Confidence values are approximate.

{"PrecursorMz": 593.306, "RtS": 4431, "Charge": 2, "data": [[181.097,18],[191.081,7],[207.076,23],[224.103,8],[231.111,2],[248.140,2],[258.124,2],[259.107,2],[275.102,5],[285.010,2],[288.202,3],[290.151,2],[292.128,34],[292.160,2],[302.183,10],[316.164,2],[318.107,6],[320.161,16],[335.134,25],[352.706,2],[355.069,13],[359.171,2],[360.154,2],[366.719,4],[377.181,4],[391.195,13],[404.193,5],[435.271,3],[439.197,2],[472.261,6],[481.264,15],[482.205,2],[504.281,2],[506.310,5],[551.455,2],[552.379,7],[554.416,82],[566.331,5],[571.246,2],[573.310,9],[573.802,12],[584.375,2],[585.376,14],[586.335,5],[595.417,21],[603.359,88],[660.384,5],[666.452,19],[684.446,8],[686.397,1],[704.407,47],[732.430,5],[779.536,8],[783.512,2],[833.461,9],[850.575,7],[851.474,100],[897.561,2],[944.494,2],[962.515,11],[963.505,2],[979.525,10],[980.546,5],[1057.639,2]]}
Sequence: [Carbamyl]-YQFTPAFLR - 99%
Formula: C57H80N14O14
Calculated mass: 1184.5978 Da
Matched intensity: 50%
Precursor neutral mass: 1184.597 Da
Fragment matches: 207.076 [b1], 288.202 [y2], 302.183 [y5^2+], 316.164 [internal PAF], 318.107 [b2-NH3], 335.134 [b2], 352.706 [y6^2+], 359.171 [internal QFT-H2O], 377.181 [internal QFT], 435.271 [y3], 481.264 [y8-H2O^2+], 482.205 [b3], 506.310 [y4], 586.335 [y5-NH3], 603.359 [y5], 686.397 [y6-H2O], 704.407 [y6], 833.461 [y7-H2O], 851.474 [y7], 962.515 [y8-NH3], 979.525 [y8]

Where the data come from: Derived from Homo sapiens. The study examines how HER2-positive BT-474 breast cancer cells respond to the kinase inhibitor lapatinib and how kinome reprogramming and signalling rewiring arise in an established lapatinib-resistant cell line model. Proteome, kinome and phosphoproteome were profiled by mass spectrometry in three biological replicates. Sample conditions: strain: BT-474; material: cultured breast cancer cells; extract: full proteome, hydrophilic strong anion exchange fractionation; fraction: 3. Digestion was done with trypsin. Ions fragmented via HCD.